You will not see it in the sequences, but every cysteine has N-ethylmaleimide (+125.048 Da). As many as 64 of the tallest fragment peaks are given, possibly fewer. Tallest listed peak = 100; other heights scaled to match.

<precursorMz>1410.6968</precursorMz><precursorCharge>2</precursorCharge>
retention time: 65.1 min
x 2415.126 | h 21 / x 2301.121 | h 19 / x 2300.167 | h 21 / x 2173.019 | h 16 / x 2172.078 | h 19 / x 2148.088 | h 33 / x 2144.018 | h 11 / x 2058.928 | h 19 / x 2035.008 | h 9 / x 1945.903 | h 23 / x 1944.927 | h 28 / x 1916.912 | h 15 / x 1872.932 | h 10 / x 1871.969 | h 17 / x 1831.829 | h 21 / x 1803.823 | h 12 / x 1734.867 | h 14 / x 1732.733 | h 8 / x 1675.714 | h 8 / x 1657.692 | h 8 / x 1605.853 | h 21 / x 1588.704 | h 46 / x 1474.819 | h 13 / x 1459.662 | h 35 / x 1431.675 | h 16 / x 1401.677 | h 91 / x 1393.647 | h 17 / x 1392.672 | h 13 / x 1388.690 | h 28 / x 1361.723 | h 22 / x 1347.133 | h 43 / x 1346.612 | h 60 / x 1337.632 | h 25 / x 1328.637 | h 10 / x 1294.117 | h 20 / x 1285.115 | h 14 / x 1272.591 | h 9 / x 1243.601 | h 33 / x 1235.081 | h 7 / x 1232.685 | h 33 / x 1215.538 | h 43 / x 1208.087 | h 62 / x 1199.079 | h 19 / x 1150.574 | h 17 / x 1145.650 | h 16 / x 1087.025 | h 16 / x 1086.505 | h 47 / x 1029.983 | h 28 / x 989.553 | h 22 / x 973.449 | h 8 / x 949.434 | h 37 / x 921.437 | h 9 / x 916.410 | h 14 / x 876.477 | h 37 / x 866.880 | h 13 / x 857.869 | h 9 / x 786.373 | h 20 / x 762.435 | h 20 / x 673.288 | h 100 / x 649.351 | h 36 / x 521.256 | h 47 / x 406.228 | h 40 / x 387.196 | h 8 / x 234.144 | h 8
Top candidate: TREGNDLYHEMIESGVINLKDATSK
Probability: 0.99
Other contenders: nothing close
Mods: none; Molecular formula: C119H194N34O43S; Error: +1.1 ppm; Explained intensity: 82%; Bonds covered: 20 of 24; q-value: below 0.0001; Measured neutral mass: 2819.379 Da
Peak assignments:
mz,ion
234.144,y2
387.196,b3
406.228,y4
521.256,y5
649.351,y6
673.288,b6
762.435,y7
786.373,b7
857.869,b15-H2O++
866.880,b15++
876.477,y8
916.410,b16++
921.437,a8
949.434,b8
989.553,y9
1029.983,b18++
1086.505,b9
1145.650,y11
1150.574,b20++
1199.079,b21-H2O++
1208.087,b21++
1215.538,b10
1232.685,y12
1235.081,b22-NH3++
1243.601,b22++
1285.115,b23-H2O++
1294.117,b23++
1328.637,b24-H2O++
1337.632,b24++
1361.723,y13
1401.677,parent-H2O++
1431.675,a12
1459.662,b12
1474.819,y14
1588.704,b13
1605.853,y15
1675.714,b14
1732.733,b15
1734.867,y16
1803.823,a16
1831.829,b16
1871.969,y17
1916.912,a17
1944.927,b17
2035.008,y18
2058.928,b18
2148.088,y19
2172.078,b19
2300.167,b20
2415.126,b21

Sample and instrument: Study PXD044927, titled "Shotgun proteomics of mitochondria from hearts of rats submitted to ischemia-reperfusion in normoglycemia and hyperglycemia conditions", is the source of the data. Derived from Rattus norvegicus. The sample: material: cardiac mitochondria; treatment: ex vivo ischemia-reperfusion; medium: hyperglycemic Krebs-Henseleit buffer. The peptides result from digestion with trypsin. Which instrument? Q Exactive HF.